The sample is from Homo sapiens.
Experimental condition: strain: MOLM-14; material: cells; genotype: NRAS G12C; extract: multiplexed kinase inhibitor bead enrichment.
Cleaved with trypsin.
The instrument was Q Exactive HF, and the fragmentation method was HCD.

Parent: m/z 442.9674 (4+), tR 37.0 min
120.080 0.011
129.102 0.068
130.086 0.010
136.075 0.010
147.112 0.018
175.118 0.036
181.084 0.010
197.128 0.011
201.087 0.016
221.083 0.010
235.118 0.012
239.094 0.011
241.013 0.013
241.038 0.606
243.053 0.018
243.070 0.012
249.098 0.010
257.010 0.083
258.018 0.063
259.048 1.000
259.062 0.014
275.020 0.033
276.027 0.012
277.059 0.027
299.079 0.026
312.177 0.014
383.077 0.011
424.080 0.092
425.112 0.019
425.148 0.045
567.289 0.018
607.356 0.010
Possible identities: unassigned
Measured neutral mass: 1767.840 Da